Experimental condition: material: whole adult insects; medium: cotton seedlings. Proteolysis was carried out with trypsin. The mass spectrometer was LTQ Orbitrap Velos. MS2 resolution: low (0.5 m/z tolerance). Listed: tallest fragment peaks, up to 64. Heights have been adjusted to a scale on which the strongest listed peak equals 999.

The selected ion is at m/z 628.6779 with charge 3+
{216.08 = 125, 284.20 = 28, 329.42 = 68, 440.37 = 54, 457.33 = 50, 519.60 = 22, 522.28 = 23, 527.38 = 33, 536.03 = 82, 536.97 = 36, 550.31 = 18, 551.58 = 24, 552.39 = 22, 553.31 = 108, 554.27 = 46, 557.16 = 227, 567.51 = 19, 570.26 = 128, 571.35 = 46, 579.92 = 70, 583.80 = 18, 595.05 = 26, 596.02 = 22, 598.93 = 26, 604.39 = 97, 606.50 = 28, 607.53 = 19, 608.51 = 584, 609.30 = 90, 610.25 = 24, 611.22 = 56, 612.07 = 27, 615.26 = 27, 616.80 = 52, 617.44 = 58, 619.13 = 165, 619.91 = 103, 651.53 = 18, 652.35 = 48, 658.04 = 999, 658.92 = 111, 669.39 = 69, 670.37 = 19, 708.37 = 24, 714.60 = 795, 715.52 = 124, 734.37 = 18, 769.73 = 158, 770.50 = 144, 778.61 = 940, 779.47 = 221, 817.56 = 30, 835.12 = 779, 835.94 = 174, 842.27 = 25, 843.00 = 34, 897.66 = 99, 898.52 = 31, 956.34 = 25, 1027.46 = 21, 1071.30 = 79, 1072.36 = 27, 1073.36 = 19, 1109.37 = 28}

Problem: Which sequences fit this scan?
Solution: {"TNIQIVGDDLTVTNPKR": "99%"}

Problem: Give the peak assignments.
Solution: 216.08 = b(2), 457.33 = b(4), 522.28 = y(9)^2+, 553.31 = b(5)-NH3, 554.27 = b(5)-NH3 isotope, 557.16 = y(15)^3+, 570.26 = b(5), 571.35 = b(5) isotope, 579.92 = y(10)^2+, 608.51 = y(11)^2+, 615.26 = y(5), 652.35 = b(6)-NH3, 658.04 = y(12)^2+, 669.39 = b(6), 670.37 = b(6) isotope, 708.37 = b(7)-H2O, 714.60 = y(13)^2+ or y(6), 769.73 = y(14)-H2O^2+ or y(14)-NH3^2+, 778.61 = y(14)^2+, 835.12 = y(15)^2+, 956.34 = b(9)

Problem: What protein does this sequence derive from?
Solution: Enolase (BEMITA_LOCUS13484, A0A7S5HG60), residues 312 to 328.

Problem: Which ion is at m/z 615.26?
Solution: The peak at m/z 615.26 belongs to y(5), i.e. the last 5 residues (TNPKR), charge 1+.

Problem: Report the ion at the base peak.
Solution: m/z 658.04: y(12)^2+, the last 12 residues (VGDDLTVTNPKR), charge 2+.

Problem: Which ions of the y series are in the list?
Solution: y5, y9, y10, y11, y12, y14 and y15.